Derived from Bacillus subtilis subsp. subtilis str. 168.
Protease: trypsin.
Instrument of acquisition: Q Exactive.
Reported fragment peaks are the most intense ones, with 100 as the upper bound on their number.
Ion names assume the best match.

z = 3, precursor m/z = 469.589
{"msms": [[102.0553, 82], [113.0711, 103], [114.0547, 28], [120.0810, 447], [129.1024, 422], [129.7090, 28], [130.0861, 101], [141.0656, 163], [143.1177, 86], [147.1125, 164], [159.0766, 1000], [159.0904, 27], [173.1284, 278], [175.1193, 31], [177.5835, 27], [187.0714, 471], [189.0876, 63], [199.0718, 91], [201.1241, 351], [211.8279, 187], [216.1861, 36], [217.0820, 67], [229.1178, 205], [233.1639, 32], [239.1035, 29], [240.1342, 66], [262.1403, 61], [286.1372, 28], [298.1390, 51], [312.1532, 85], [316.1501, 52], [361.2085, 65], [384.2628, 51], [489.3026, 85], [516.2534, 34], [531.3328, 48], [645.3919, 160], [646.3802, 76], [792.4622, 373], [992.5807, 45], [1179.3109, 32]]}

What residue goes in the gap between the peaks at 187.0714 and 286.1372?
The gap comes to 99.0658. The residue that fits is valine (V), residue mass 99.0684.

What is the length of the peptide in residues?
13 residues in total.

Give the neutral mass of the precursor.
Result 1405.745 Da; calc: (m/z − 1.00728) × 3.

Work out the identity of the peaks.
a2	159.0766
b2	187.0714
immonium F	120.0810
y1-H2O	129.1024
y7	792.4622
int. SI	201.1241
int. SI-CO	173.1284
int. VE	229.1178
y1	147.1125
y6	645.3919
y1-NH3	130.0861
int. ES-H2O	199.0718
y4	489.3026
immonium E	102.0553
int. ES	217.0820
y3	361.2085
int. ES-CO	189.0876
y2	262.1403
int. VES	316.1501
int. GVKV	384.2628
int. VES-H2O	298.1390
y9	992.5807
b3	286.1372

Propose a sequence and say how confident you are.
DAVESIFGVKVDK (very strong)

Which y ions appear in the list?
y1, y2, y3, y4, y6, y7 and y9.